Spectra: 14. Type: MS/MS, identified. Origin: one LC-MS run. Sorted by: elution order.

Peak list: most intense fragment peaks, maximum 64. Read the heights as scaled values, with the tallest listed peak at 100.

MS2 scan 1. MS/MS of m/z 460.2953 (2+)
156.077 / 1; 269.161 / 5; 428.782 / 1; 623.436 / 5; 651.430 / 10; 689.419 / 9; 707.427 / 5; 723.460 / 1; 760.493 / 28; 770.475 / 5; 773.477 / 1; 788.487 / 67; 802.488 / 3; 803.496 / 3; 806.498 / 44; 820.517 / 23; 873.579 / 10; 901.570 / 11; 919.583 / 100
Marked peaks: 269.161 (y2 +HL), 723.460 (y6), 820.517 (y7 +P), 651.430 (b6), 788.487 (b7 +H), 803.496 (y7-NH3), 770.475 (b7-H2O), 623.436 (a6), 760.493 (a7), 919.583 (prec), 689.419 (internal-PRKGLH)
Match: VPRKGLHL (99%)
Calculated monoisotopic mass: 918.5763 Da
Cleavages seen: 4 of 7

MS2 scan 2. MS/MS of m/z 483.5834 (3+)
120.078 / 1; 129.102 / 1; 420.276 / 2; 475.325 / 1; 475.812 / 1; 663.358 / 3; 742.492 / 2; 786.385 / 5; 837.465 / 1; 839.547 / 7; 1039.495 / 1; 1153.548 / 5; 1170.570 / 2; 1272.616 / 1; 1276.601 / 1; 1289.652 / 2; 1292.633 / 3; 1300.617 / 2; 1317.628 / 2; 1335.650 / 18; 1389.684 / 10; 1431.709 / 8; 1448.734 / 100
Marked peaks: 663.358 (y5), 1292.633 (y11), 786.385 (b7), 1170.570 (b10 +NRN), 1317.628 (b11 +F), 1153.548 (b10-NH3), 1300.617 (b11-NH3), 1289.652 (a11), 1448.734 (prec)
Match: RPRSSSDNRNFL (90%)
Calculated monoisotopic mass: 1447.7280 Da
Cleavages seen: 4 of 11

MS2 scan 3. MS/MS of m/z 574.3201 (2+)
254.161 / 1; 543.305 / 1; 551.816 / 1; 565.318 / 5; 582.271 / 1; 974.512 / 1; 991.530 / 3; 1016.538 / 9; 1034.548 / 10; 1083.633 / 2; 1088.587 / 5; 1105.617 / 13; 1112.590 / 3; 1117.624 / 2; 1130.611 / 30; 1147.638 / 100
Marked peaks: 582.271 (y5), 991.530 (y8 +PRR), 254.161 (b2 +RP), 1016.538 (b8), 974.512 (y8-NH3), 565.318 (prec-H2O++), 1147.638 (prec)
Match: RPRRSFSEL (90%)
Calculated monoisotopic mass: 1146.6258 Da
Cleavages seen: 4 of 8

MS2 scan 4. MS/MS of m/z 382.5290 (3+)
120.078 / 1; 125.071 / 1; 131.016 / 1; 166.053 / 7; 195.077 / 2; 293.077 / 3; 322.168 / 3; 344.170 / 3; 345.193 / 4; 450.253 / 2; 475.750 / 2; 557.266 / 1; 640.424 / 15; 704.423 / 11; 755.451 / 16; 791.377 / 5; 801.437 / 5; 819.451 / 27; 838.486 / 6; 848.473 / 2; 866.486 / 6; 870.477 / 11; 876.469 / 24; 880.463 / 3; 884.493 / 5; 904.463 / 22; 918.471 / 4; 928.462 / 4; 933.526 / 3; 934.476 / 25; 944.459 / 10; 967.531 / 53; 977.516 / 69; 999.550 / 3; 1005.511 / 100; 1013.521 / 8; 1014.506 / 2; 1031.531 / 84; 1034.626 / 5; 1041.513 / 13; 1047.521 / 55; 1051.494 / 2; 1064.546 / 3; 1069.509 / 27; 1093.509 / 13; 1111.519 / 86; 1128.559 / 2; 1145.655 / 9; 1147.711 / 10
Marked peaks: 166.053 (y1 +M[+15.9949]), 704.423 (y5), 819.451 (y6 +D), 934.476 (y7 +D), 1031.531 (y8 +P), 640.424 (y5-CH4SO), 755.451 (y6-CH4SO), 801.437 (y6-H2O), 870.477 (y7-CH4SO), 967.531 (y8-CH4SO), 1013.521 (y8-H2O), 1014.506 (y8-NH3), 195.077 (b2-NH3)
Match: NPDDRRIIM[+15.9949] (98%)
Calculated monoisotopic mass: 1144.5659 Da
Cleavages seen: 5 of 8

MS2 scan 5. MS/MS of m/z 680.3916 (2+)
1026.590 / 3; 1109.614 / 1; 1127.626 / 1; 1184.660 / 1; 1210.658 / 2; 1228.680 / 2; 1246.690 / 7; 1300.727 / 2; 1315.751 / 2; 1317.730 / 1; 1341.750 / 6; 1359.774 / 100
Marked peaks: 1026.590 (b8), 1127.626 (b9 +T), 1228.680 (b10 +T), 1109.614 (b9-H2O), 1210.658 (b10-H2O), 1359.774 (prec)
Match: RPRKYPVETTL (90%)
Calculated monoisotopic mass: 1358.7670 Da
Cleavages seen: 3 of 10

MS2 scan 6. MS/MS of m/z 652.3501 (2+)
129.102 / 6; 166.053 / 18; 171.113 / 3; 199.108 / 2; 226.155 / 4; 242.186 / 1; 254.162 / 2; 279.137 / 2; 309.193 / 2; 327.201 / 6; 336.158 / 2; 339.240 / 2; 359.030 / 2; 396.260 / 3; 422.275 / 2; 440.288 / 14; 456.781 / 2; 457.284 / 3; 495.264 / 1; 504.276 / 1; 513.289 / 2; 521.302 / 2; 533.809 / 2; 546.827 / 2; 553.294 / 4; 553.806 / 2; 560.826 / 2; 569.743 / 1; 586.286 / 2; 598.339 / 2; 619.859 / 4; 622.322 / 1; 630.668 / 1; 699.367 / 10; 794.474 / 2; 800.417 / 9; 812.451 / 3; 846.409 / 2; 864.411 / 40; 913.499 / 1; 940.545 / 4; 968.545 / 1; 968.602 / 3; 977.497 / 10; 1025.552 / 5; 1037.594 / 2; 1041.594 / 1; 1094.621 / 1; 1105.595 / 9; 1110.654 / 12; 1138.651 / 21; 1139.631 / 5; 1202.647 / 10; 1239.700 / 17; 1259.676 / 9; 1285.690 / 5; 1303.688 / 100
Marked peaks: 166.053 (y1 +M[+15.9949]), 279.137 (y2 +I), 336.158 (y3 +G), 864.411 (y8), 977.497 (y9 +L), 1105.595 (y10 +K), 553.294 (y10++), 1202.647 (y11 +P), 199.108 (b2 +TP), 327.201 (b3 +K), 440.288 (b4 +L), 794.474 (b7 +PKE), 968.545 (b9 +SS), 1025.552 (b10 +G), 513.289 (b10++), 1138.651 (b11 +I), 800.417 (y8-CH4SO), 846.409 (y8-H2O), 913.499 (y9-CH4SO), 1041.594 (y10-CH4SO), 521.302 (y10-CH4SO++), 309.193 (b3-H2O), 422.275 (b4-H2O), 504.276 (b10-H2O++), 560.826 (b11-H2O++), 171.113 (a2), 940.545 (a9), 1110.654 (a11), 1303.688 (prec), 226.155 (internal-PK), 242.186 (internal-KL), 339.240 (internal-PKL), 586.286 (internal-PKESSG)
Match: TPKLPKESSGIM[+15.9949] (99%)
Calculated monoisotopic mass: 1302.6853 Da
Cleavages seen: 8 of 11

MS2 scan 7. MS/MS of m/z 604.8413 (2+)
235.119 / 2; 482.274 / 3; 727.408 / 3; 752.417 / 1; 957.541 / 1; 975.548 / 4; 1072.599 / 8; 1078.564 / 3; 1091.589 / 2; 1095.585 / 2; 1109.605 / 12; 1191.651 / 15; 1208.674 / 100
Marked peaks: 727.408 (y6), 1095.585 (y9 +PRD), 482.274 (b4), 752.417 (b6 +NR), 1091.589 (b9 +PLE), 1078.564 (y9-NH3), 1208.674 (prec)
Match: IPRDNRPLEV (90%)
Calculated monoisotopic mass: 1207.6673 Da
Cleavages seen: 4 of 9

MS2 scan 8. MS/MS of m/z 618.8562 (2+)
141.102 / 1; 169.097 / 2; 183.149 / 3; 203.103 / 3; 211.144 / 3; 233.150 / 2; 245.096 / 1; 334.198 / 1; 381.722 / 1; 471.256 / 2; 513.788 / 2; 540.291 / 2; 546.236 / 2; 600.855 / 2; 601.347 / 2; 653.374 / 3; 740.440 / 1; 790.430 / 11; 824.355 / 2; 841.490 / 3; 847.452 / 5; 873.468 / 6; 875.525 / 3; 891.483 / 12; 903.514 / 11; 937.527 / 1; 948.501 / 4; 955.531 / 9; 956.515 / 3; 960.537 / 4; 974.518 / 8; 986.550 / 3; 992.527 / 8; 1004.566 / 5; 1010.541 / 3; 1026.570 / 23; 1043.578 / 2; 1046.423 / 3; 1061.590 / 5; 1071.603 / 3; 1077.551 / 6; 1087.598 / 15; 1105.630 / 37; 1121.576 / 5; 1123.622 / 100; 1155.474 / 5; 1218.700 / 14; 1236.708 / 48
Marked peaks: 233.150 (y2 +TL), 334.198 (y3 +T), 471.256 (y4 +H), 740.440 (y6 +RL), 841.490 (y7 +T), 955.531 (y8 +N), 1026.570 (y9 +A), 513.788 (y9++), 1123.622 (y10 +P), 211.144 (b2 +IP), 653.374 (b6), 903.514 (b8 +LH), 1004.566 (b9 +T), 937.527 (y8-H2O), 986.550 (b9-H2O), 1087.598 (b10-H2O), 183.149 (a2), 875.525 (a8), 1236.708 (prec), 141.102 (internal-PA-CO), 169.097 (internal-PA), 203.103 (internal-TT), 540.291 (internal-PANTR)
Match: IPANTRLHTTL (99%)
Calculated monoisotopic mass: 1235.6986 Da
Cleavages seen: 9 of 10

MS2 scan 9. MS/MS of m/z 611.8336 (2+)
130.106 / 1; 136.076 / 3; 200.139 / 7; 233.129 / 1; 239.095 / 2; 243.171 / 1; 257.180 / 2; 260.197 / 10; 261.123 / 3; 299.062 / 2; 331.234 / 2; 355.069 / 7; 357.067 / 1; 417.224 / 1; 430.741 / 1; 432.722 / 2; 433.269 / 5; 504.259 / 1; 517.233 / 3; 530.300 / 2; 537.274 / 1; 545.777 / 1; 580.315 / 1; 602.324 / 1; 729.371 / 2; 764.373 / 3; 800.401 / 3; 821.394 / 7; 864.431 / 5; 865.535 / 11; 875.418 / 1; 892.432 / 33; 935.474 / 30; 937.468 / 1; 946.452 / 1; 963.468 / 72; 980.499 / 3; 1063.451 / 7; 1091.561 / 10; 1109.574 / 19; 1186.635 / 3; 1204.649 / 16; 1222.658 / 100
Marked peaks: 260.197 (y2 +KL), 331.234 (y3 +A), 530.300 (y10++), 261.123 (b2 +YP), 417.224 (b3 +R), 504.259 (b4 +S), 764.373 (b6 +PY), 821.394 (b7 +G), 892.432 (b8 +A), 963.468 (b9 +A), 1091.561 (b10 +K), 243.171 (y2-NH3), 233.129 (a2), 864.431 (a8), 935.474 (a9), 1222.658 (prec), 136.076 (imm. Y)
Match: YPRSPYGAAKL (99%)
Calculated monoisotopic mass: 1221.6506 Da
Cleavages seen: 9 of 10

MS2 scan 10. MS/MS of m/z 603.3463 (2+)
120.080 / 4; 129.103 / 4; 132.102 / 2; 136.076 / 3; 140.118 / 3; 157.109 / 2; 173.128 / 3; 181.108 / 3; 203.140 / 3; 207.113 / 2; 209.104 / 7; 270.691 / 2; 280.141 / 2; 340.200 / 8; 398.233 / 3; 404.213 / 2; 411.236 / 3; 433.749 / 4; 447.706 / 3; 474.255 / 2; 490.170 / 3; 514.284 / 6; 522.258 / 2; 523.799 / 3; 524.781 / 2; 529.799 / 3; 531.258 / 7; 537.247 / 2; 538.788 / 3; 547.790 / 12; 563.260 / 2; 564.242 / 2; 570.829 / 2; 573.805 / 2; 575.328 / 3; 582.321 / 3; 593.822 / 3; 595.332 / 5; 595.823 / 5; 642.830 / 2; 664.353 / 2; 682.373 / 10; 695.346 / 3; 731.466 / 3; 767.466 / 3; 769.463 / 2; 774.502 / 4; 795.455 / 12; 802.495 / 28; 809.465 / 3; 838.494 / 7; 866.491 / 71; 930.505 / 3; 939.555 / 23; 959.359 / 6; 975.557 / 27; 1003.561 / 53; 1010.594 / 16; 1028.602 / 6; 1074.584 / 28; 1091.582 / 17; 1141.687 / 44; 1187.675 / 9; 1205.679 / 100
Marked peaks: 132.102 (y1 +L), 203.140 (y2 +A), 340.200 (y3 +H), 411.236 (y4 +A), 514.284 (b4), 682.373 (b6 +PA), 795.455 (b7 +I), 398.233 (b7++), 866.491 (b8 +A), 433.749 (b8++), 1003.561 (b9 +H), 1074.584 (b10 +A), 664.353 (b6-H2O), 802.495 (b8-CH4SO), 939.555 (b9-CH4SO), 1010.594 (b10-CH4SO), 767.466 (a7), 838.494 (a8), 975.557 (a9), 1205.679 (prec), 280.141 (internal-AHA)
Match: RPLM[+15.9949]PAIAHAL (99%)
Calculated monoisotopic mass: 1204.6750 Da
Cleavages seen: 6 of 10

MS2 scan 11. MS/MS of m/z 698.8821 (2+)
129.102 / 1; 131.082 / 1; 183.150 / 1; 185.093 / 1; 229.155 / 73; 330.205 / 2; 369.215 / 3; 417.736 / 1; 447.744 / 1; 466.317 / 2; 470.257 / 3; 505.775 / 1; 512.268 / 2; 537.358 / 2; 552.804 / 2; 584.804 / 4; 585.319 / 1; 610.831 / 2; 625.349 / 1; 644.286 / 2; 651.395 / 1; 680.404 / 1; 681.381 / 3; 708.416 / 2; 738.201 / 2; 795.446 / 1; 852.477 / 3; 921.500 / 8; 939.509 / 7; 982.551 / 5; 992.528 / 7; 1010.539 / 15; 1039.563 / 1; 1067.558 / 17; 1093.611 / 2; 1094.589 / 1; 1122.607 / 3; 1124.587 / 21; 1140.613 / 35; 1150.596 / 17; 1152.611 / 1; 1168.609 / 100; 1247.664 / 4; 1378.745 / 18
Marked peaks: 229.155 (y2 +PL), 330.205 (y3 +T), 466.317 (b4), 537.358 (b5 +A), 651.395 (b7 +GG), 708.416 (b8 +G), 795.446 (b9 +S), 852.477 (b10 +G), 939.509 (b11 +S), 470.257 (b11++), 1010.539 (b12 +A), 505.775 (b12++), 1067.558 (b13 +G), 1168.609 (b14 +T), 584.804 (b14++), 369.215 (y4-H2O), 417.736 (b10-H2O++), 921.500 (b11-H2O), 992.528 (b12-H2O), 1150.596 (b14-H2O), 1247.664 (b15-H2O), 1039.563 (a13), 1140.613 (a14)
Match: RPVLAGGGSGSAGTPL (99%)
Calculated monoisotopic mass: 1395.7470 Da
Cleavages seen: 10 of 15

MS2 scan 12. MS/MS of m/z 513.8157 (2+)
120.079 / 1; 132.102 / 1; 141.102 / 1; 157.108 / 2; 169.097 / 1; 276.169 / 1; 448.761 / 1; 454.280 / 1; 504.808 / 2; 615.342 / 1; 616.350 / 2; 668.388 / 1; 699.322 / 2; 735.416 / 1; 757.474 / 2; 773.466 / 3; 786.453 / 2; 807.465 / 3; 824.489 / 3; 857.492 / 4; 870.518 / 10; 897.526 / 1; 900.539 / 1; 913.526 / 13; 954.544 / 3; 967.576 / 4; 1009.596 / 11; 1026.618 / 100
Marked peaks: 132.102 (y1 +L), 773.466 (y7), 870.518 (y8 +P), 668.388 (b6), 824.489 (b7 +R), 807.465 (b7-NH3), 504.808 (prec-H2O++), 1026.618 (prec), 120.079 (imm. F)
Match: RPPGLFRAL (90%)
Calculated monoisotopic mass: 1025.6134 Da
Cleavages seen: 5 of 8

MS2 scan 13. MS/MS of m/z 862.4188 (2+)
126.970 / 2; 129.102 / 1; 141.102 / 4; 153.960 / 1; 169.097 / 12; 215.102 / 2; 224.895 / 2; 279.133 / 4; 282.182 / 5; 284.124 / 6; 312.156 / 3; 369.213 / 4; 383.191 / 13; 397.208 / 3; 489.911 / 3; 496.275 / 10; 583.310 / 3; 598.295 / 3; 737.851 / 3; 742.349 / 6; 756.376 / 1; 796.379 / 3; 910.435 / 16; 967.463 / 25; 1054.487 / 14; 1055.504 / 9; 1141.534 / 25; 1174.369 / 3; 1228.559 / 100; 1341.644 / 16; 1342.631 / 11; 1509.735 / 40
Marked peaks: 279.133 (y2 +PY), 598.295 (y4 +YR), 742.349 (y6 +GS), 910.435 (y8 +PA), 967.463 (y9 +G), 1054.487 (y10 +S), 1141.534 (y11 +S), 1228.559 (y12 +S), 1341.644 (y13 +I), 1509.735 (y15 +PA), 215.102 (b2 +VD), 312.156 (b3 +P), 383.191 (b4 +A), 496.275 (b5 +I), 583.310 (b6 +S), 796.379 (b9-H2O), 141.102 (internal-PA-CO), 169.097 (internal-PA), 282.182 (internal-PAI), 284.124 (internal-DPA), 369.213 (internal-PAIS), 397.208 (internal-DPAI)
Match: VDPAISSSGPAGSYRPY (99%)
Calculated monoisotopic mass: 1722.8213 Da
Cleavages seen: 11 of 16

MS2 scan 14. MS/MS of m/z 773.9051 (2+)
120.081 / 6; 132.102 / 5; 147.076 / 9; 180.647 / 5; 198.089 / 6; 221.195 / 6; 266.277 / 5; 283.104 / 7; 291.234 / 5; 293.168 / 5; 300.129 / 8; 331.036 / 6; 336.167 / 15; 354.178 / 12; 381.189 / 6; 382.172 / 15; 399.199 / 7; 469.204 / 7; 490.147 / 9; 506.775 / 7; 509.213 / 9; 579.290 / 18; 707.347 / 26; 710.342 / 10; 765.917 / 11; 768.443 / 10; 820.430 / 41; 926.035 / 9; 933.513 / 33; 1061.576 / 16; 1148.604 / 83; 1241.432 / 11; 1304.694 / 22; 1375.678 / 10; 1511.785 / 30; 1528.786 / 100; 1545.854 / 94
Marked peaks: 147.076 (y1 +Q), 579.290 (y4 +REF), 707.347 (y5 +Q), 820.430 (y6 +I), 933.513 (y7 +L), 1061.576 (y8 +Q), 1148.604 (y9 +S), 1304.694 (y11 +GV), 300.129 (b3 +QNG), 399.199 (b4 +V), 283.104 (b3-NH3), 381.189 (b4-H2O), 382.172 (b4-NH3), 469.204 (b5-NH3), 710.342 (b7-NH3), 120.081 (imm. F)
Match: QNGVSQLIQREFQ (99%)
Calculated monoisotopic mass: 1545.7900 Da
Cleavages seen: 9 of 12

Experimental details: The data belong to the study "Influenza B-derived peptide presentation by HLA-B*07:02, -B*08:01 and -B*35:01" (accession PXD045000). The origin of the sample is Homo sapiens. Conditions of this sample: strain: C1R.B*07:02; material: B-lymphoblastoid cells; genotype: transfected with HLA-B*07:02; treatment: uninfected; extract: HLA class I peptides immunopurified with W6/32 antibody; fraction: pool 4. Was there a digestion step? No, the peptides were measured without protease treatment. Which instrument? Q Exactive.